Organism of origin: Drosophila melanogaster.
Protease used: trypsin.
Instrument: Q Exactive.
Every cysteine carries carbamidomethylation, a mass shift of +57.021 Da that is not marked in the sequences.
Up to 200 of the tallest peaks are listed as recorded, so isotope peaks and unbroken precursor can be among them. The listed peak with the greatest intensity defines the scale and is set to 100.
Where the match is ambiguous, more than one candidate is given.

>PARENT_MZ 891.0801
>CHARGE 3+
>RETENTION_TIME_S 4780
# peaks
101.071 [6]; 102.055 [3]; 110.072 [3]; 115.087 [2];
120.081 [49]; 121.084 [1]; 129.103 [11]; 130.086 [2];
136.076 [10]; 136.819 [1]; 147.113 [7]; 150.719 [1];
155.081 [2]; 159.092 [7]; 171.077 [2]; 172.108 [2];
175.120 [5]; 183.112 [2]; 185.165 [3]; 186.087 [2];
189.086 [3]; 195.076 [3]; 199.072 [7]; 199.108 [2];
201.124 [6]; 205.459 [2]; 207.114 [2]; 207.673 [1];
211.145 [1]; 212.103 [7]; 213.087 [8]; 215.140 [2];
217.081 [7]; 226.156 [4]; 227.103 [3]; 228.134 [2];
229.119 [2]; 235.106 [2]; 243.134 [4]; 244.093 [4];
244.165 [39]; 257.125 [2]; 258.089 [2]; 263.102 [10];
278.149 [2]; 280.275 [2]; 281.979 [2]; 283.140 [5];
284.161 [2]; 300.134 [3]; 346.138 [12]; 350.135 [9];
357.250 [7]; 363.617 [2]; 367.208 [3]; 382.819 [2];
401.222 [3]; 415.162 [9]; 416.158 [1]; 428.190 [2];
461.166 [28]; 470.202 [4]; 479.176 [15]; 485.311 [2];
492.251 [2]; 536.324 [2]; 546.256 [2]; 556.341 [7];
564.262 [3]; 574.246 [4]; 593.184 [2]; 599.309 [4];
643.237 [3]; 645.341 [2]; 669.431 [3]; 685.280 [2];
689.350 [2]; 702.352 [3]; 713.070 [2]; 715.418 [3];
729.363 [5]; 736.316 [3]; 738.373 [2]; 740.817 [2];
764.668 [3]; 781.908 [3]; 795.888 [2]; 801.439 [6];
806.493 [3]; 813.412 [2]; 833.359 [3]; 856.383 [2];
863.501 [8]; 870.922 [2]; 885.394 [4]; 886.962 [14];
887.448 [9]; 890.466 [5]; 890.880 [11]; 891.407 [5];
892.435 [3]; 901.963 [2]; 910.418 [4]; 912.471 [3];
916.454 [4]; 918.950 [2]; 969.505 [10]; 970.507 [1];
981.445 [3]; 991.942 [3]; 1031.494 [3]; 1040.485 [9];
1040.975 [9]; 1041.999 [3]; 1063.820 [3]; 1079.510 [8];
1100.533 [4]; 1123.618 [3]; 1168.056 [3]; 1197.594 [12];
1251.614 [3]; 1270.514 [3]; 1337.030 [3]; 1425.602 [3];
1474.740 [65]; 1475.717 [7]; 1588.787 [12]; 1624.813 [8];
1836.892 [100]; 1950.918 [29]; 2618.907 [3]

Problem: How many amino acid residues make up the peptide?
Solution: Its length is 23 residues.

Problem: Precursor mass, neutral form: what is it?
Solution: The expression (m/z − 1.00728) × 3 evaluates to 2670.218 Da.

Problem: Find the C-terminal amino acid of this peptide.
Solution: Lysine, i.e. K.

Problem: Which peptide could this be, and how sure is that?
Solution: ESFDIENPDWEDAM(ox)LGHIAQLPK (confident, 99%)

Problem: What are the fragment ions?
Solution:
  147.113 y1
  244.165 y2
  357.250 y3
  485.311 y4
  556.341 y5
  669.431 y6
  806.493 y7
  863.501 y8
  1123.618 y10
  1624.813 y14
  1836.892 y16
  918.950 y16^2
  1950.918 y17
  1040.485 y18^2
  217.081 b2
  479.176 b4
  129.103 y1-H2O
  130.086 y1-NH3
  226.156 y2-H2O
  1031.494 y18-H2O^2
  199.072 b2-H2O
  346.138 b3-H2O
  461.166 b4-H2O
  574.246 b5-H2O
  102.055 a1
  189.086 a2
  885.394 prec-NH3^3
  201.124 int. DI-CO
  207.114 int. SF-CO
  211.145 int. LP
  212.103 int. NP
  213.087 int. PD
  215.140 int. IE-CO
  229.119 int. DI
  235.106 int. SF
  243.134 int. IE
  244.093 int. EN
  263.102 int. FD
  350.135 int. SFD
  643.237 int. PDWED
  101.071 imm Q
  110.072 imm H
  120.081 imm F
  159.092 imm W
  121.084 imm F isotope

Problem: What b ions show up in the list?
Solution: b2 and b4.